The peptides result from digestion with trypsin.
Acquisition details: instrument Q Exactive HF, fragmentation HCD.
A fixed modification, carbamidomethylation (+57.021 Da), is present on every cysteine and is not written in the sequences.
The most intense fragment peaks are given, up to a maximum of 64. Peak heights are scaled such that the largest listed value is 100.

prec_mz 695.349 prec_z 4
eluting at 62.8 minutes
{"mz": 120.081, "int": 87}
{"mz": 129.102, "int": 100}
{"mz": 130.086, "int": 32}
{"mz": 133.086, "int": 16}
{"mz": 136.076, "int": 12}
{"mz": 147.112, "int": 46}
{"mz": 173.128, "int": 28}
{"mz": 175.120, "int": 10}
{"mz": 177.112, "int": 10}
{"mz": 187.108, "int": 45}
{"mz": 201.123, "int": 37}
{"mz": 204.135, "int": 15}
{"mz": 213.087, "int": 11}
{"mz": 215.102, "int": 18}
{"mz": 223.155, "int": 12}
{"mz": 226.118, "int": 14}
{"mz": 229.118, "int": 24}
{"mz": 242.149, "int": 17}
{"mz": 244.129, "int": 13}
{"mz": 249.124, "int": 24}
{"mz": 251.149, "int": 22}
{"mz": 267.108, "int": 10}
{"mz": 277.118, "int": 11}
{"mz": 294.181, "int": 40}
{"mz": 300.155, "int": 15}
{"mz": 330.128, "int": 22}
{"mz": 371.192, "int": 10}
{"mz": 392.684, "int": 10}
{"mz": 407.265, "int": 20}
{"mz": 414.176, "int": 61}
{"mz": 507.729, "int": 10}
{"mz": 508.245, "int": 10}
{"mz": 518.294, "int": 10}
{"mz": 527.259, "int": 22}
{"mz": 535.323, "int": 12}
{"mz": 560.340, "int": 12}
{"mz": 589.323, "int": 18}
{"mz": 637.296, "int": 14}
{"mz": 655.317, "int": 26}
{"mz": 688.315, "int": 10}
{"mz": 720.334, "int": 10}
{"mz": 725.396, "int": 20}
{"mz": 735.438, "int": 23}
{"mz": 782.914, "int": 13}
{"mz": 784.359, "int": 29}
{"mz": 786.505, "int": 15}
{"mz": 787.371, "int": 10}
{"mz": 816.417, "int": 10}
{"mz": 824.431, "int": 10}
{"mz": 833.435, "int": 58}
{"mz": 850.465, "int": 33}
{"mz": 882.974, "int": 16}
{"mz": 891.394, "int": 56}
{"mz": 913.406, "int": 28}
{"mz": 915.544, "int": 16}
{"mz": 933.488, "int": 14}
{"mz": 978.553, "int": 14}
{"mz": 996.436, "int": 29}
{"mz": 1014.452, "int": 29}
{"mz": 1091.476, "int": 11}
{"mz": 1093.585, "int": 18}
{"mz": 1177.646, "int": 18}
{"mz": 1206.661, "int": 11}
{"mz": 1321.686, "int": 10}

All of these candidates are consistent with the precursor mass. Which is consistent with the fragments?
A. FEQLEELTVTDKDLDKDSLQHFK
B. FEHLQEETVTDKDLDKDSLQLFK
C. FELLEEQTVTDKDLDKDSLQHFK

Select B (FEHLQEETVTDKDLDKDSLQLFK). How many b and y ions does each candidate match? 4 for A, 25 for B and 4 for C.

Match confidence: secure
Annotated peaks: 147.112 y1; 294.181 y2; 407.265 y3; 204.135 y3++; 535.323 y4; 735.438 y6; 850.465 y7; 978.553 y8; 1093.585 y9; 1206.661 y10; 1321.686 y11; 725.396 y12++; 782.914 y13++; 833.435 y14++; 882.974 y15++; 933.488 y16++; 277.118 b2; 414.176 b3; 527.259 b4; 655.317 b5; 784.359 b6; 392.684 b6++; 913.406 b7; 1014.452 b8; 507.729 b8++; 129.102 y1-H2O; 130.086 y1-NH3; 518.294 y4-NH3; 824.431 y14-H2O++; 996.436 b8-H2O; 720.334 b12-H2O++; 249.124 a2; 173.128 int TV-CO; 201.123 int TV; 223.155 int HL-CO; 229.118 int DL; 242.149 int LQ; 244.129 int DK; 251.149 int HL; 267.108 int EH; 371.192 int LQE; 120.081 F immonium